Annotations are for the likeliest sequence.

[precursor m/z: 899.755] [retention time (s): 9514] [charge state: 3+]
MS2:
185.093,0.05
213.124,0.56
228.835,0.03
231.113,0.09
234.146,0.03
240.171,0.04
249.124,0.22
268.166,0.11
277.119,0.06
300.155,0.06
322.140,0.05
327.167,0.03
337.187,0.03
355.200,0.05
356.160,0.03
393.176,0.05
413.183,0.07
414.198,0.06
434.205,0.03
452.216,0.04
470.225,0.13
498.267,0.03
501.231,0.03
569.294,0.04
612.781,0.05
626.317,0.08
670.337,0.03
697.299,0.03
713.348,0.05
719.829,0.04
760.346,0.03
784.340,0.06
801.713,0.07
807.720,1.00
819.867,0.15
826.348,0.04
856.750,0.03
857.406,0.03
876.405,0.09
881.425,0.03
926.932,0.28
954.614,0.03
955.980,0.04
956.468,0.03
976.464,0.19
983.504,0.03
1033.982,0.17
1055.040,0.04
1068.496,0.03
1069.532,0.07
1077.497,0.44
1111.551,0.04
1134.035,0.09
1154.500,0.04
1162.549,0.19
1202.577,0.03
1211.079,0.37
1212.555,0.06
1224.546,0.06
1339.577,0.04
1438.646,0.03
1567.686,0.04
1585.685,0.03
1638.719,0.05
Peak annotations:
- 234.146: y2
- 249.124: a2
- 268.166: int(PGL)
- 277.119: b2
- 300.155: int(AEV)
- 355.200: int(PGLS)
- 356.160: b3-H2O
- 413.183: b4-H2O
- 470.225: int(PGLSD)
- 569.294: int(PGLSDV)
- 612.781: y10(2+)
- 719.829: y12(2+)
- 784.340: y13(2+)
- 807.720: y22(3+)
- 819.867: y14(2+)
- 876.405: y15(2+)
- 926.932: y16(2+)
- 976.464: y17(2+)
- 1033.982: y18(2+)
- 1068.496: y19-H2O(2+)
- 1077.497: y19(2+)
- 1134.035: y20(2+)
- 1162.549: y21(2+)
- 1211.079: y22(2+)
- 1224.546: y10
- 1339.577: y11
- 1438.646: y12
- 1567.686: y13
- 1638.719: y14
ID: EFPGLSDVTIAEVDC(cam)TAERNVC(cam)SK
Conf.: near certain, 99%
Modifications: carbamidomethylation on C15 and carbamidomethylation on C22
Calculated monoisotopic mass: 2696.2422 Da
Intensity explained: 68%
Protein: Thioredoxin domain-containing protein 5 (Txndc5, Q91W90)

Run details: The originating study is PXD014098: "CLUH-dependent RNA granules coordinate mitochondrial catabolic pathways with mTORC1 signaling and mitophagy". The sample was sourced from Mus musculus. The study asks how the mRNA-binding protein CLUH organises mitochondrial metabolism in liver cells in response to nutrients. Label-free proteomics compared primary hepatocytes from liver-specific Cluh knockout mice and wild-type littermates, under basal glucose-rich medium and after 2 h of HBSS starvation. The sample: material: primary hepatocytes; genotype: liver-specific Cluh knockout. Protein digestion was performed with trypsin. Instrument: Q Exactive; fragmentation: HCD.